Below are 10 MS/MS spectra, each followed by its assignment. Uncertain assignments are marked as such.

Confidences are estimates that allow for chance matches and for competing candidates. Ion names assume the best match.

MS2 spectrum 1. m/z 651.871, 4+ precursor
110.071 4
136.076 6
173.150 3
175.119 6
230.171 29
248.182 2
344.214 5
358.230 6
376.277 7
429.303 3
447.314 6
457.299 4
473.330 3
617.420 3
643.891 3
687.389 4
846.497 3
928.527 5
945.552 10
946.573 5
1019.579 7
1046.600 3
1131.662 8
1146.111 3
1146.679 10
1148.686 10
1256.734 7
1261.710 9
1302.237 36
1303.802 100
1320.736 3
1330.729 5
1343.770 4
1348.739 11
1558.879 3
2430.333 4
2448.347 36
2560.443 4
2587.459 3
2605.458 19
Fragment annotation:
y1 +R 175.119
y6 945.552
y7 +T 1046.600
y9 +PL 1256.734
y10 +S 1343.770
b5 1019.579
b7 +LE 1261.710
b8 +S 1348.739
b10 +PL 1558.879
y6-NH3 928.527
b8-H2O 1330.729
a8 1320.736
whole tag 230.171
Putative peptide: (tmt)-ESSK(tmt)ELESPLTPGK(tmt)VC(cam)R
Probability correct: 0.90
Next best: none found
Explained intensity: 26% | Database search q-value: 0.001 | Protein: Zinc finger protein 609 (ZNF609, O15014) | Residues: 736-752

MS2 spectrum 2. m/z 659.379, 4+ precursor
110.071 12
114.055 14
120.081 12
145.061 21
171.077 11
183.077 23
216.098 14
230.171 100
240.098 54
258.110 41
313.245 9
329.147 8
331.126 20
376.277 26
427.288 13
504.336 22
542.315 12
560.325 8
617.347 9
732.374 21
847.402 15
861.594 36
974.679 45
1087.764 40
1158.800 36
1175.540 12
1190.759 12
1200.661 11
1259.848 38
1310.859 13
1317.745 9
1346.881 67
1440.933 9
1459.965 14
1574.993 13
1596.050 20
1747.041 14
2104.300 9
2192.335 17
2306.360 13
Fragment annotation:
y1 +K(tmt) 376.277
y2 +Q 504.336
y3 +K(tmt) 861.594
y4 +L 974.679
y5 +I 1087.764
y6 +A 1158.800
y7 +T 1259.848
y8 +S 1346.881
y9 +L 1459.965
y10 +D 1574.993
y12 +GD 1747.041
y13 +K(tmt) 2104.300
y15 +DS 2306.360
b1 +(ac)-A 114.055
b3 +SG 258.110
b4 +A 329.147
b10 1175.540
b2-H2O 183.077
b3-H2O 240.098
p²⁺ 1317.745
int(SG) 145.061
int(SGA) 216.098
int(SGAD) 331.126
int(DSK(tmt)-H2O) 542.315
int(DSK(tmt)) 560.325
int(DSK(tmt)G) 617.347
whole tag 230.171
Putative peptide: (ac)-ASGADSK(tmt)GDDLSTAILK(tmt)QK(tmt)
Probability correct: 0.99
Next best: none found
Explained intensity: 80% | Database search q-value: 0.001 | Protein: Transitional endoplasmic reticulum ATPase (VCP, P55072) | Residues: 2-20

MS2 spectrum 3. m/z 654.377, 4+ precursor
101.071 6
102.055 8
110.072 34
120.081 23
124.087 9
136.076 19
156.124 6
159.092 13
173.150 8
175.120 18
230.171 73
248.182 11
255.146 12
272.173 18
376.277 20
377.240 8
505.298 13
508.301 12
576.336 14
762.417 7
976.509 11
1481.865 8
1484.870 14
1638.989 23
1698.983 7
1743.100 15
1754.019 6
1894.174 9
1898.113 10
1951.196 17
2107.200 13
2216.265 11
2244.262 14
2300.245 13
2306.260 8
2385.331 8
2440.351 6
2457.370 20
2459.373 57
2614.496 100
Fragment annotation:
y1 +R 175.120
y2 +P 272.173
y4 +HV 508.301
y9 1638.989
y10 +D 1754.019
b1 +(tmt)-F 377.240
b2 +Q 505.298
b3 +A 576.336
b4 +W 762.417
b6 +VD 976.509
b11 2107.200
b12 +H 2244.262
y2-NH3 255.146
a12 2216.265
p 2614.496
imm(Q) 101.071
imm(E) 102.055
imm(H) 110.072
imm(F) 120.081
imm(W) 159.092
whole tag 230.171
Putative peptide: (tmt)-FQAWVDK(tmt)WTK(tmt)EHVPR
Probability correct: 0.99
Next best: none found
Explained intensity: 62% | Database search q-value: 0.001 | Protein: Paired amphipathic helix protein Sin3a (SIN3A, Q96ST3) | Residues: 1210-1224

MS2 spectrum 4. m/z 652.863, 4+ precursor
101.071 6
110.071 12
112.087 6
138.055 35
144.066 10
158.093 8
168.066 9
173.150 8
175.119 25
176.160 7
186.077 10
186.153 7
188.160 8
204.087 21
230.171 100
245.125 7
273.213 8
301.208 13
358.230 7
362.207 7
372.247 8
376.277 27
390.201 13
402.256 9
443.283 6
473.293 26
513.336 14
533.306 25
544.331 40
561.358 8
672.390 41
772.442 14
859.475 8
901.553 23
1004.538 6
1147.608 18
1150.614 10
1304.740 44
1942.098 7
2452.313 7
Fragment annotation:
y1 +R 175.119
b1 +(tmt)-Q 358.230
b4 +AK(tmt)D 901.553
y1-NH3 158.093
y2-NH3 245.125
imm(Q) 101.071
imm(R-NH3) 112.087
whole tag 230.171
Putative peptide: (tmt)-QAK(tmt)DWASEAEK(tmt)TSGGLSR
Probability correct: 0.60
Next best: none found

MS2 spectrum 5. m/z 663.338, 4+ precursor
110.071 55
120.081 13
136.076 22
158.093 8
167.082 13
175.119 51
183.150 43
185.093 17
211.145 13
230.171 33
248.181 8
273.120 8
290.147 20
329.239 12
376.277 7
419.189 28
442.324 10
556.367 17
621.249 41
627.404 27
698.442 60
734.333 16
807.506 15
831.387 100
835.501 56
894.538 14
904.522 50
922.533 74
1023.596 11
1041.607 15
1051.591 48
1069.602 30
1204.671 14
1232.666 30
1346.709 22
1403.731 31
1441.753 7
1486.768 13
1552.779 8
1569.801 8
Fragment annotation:
y1 +R 175.119
y2 +D 290.147
y3 +E 419.189
y5 +SD 621.249
y6 +I 734.333
y7 +P 831.387
b1 +(tmt)-V 329.239
b2 +I 442.324
b3 +N 556.367
b4 +A 627.404
b5 +A 698.442
b6 +H 835.501
b7 +S 922.533
b8 +F 1069.602
b9 +Y 1232.666
b10 +N 1346.709
b11 +G 1403.731
y1-NH3 158.093
y2-NH3 273.120
b7-H2O 904.522
b8-H2O 1051.591
b12-H2O 1486.768
a6 807.506
a7 894.538
a8 1041.607
a9 1204.671
int(LP-CO) 183.150
int(LP) 211.145
imm(H) 110.071
imm(F) 120.081
imm(Y) 136.076
whole tag 230.171
Putative peptide: (tmt)-VINAAHSFYNGTTTLPISDEDR
Probability correct: 0.99
Next best: none found
Explained intensity: 93% | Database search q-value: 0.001 | Protein: GMP synthase [glutamine-hydrolyzing] (GMPS, P49915) | Residues: 296-317

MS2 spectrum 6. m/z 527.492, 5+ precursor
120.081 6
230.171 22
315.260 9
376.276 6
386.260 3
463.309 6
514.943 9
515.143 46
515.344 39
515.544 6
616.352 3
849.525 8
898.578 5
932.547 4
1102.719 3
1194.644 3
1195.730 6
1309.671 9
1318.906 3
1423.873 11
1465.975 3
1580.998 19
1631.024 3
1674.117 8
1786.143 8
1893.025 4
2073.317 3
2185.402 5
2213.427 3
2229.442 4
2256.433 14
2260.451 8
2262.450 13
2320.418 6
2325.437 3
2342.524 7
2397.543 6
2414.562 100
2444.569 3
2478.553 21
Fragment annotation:
y1 +K(tmt) 376.276
y2 +S 463.309
y6 1195.730
b4 932.547
b6 +FD 1194.644
b7 +D 1309.671
b10 +EPK(tmt) 1893.025
imm(F) 120.081
whole tag 230.171
Putative peptide: (tmt)-K(tmt)ESEFDDEPK(tmt)FMSK(tmt)
Probability correct: 0.90
Next best: none found
Explained intensity: 15% | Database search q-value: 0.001 | Protein: Thyroid hormone receptor-associated protein 3 (THRAP3, Q9Y2W1) | Residues: 442-455

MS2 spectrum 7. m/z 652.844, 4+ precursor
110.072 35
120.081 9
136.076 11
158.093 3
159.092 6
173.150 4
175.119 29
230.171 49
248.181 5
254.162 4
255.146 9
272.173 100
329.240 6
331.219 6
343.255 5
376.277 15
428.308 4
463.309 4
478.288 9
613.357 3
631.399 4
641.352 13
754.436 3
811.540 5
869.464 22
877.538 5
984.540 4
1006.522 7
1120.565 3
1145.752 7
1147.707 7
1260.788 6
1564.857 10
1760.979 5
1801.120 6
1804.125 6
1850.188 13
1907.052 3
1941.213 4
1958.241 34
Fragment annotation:
y1 +R 175.119
y2 +P 272.173
b1 +(tmt)-T 331.219
b2 +F 478.288
b3 +Y 641.352
b4 +I 754.436
b5 +D 869.464
b6 +H 1006.522
b7 +N 1120.565
b9 +SK(tmt) 1564.857
b12 +ITQ 1907.052
y1-NH3 158.093
y2-H2O 254.162
y2-NH3 255.146
b11-H2O 1760.979
a3 613.357
imm(H) 110.072
imm(F) 120.081
imm(Y) 136.076
imm(W) 159.092
whole tag 230.171
Putative peptide: (tmt)-TFYIDHNSK(tmt)ITQWEDPR
Probability correct: 0.99
Next best: none found
Explained intensity: 70% | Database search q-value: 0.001 | Protein: E3 ubiquitin-protein ligase NEDD4-like (NEDD4L, Q96PU5) | Residues: 564-580

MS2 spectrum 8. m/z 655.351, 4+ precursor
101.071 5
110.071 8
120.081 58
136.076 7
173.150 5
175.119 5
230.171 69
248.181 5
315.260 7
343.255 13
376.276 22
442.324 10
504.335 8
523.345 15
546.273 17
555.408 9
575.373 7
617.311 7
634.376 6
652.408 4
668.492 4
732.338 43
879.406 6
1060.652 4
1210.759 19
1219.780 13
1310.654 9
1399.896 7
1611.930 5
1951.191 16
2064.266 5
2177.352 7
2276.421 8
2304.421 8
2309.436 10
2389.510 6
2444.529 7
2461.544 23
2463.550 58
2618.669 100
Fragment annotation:
y1 +K(tmt) 376.276
y2 +F 523.345
y9 1611.930
b3 +(tmt)-NSD 546.273
b4 +A 617.311
b5 +D 732.338
b6 +F 879.406
y3-NH3 634.376
imm(Q) 101.071
imm(F) 120.081
whole tag 230.171
Putative peptide: (tmt)-NSDADFQNNEK(tmt)FVQFK(tmt)
Probability correct: 0.90
Next best: none found
Explained intensity: 39% | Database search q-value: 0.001 | Protein: E3 SUMO-protein ligase NSE2 (NSMCE2, Q96MF7) | Residues: 115-130

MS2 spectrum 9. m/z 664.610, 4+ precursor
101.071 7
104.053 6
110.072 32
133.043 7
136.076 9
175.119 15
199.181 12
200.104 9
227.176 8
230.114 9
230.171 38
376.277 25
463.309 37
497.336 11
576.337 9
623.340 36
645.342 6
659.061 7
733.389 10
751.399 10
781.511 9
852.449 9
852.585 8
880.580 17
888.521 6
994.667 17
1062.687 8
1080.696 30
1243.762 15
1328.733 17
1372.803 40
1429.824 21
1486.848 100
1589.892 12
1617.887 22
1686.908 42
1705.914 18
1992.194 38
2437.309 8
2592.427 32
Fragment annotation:
y1 +K(tmt) 376.277
y2 +S 463.309
y3 +C(cam) 623.340
y4 +Q 751.399
y5 +T 852.449
b3 +(tmt)-K(tmt)GH 781.511
b4 +V 880.580
b5²⁺ +L 497.336
b6 +S 1080.696
b7 +Y 1243.762
b8 +E 1372.803
b9 +G 1429.824
b10 +G 1486.848
b11 +M 1617.887
y4-H2O 733.389
b6-H2O 1062.687
b12-H2O 1686.908
a4 852.585
a11 1589.892
int(TQ) 230.114
imm(Q) 101.071
imm(M) 104.053
imm(H) 110.072
imm(C(cam)) 133.043
imm(Y) 136.076
whole tag 230.171
Putative peptide: (tmt)-K(tmt)GHVLSYEGGMSVTQC(cam)SK(tmt)
Probability correct: 0.99
Next best: none found
Explained intensity: 74% | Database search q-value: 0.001 | Protein: Nuclear receptor corepressor 2 (NCOR2, Q9Y618) | Residues: 1274-1291

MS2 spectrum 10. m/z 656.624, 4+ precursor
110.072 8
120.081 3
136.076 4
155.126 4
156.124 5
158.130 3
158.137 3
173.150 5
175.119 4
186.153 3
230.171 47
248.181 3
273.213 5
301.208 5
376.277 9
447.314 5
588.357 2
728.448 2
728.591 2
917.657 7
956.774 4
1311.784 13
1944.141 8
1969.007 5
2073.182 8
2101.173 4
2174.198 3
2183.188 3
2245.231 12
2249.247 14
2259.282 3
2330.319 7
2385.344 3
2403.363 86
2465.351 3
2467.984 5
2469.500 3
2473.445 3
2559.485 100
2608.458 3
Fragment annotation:
y1 +K(tmt) 376.277
y12 2073.182
b1 +(tmt)-A 301.208
b13 2101.173
y3-CH4SO 588.357
y14-CH4SO 2259.282
a1 273.213
imm(F) 120.081
imm(Y) 136.076
whole tag 230.171
Putative peptide: (tmt)-ASYGVSK(tmt)GK(tmt)VC(cam)FEM(ox)K(tmt)
Probability correct: 0.90
Next best: none found
Explained intensity: 21% | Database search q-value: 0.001 | Protein: Heterogeneous nuclear ribonucleoprotein U (HNRNPU, Q00839) | Residues: 325-339

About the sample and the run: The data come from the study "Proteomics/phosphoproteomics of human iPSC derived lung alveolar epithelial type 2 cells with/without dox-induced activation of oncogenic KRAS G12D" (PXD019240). Sample: Homo sapiens. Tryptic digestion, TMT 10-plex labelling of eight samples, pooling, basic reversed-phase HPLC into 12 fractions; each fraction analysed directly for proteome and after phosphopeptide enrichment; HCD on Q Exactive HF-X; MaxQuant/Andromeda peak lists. Digestion enzyme: trypsin. Recorded on Q Exactive HF-X. Processing: isotope clusters collapsed and converted to charge 1; other peaks left as measured.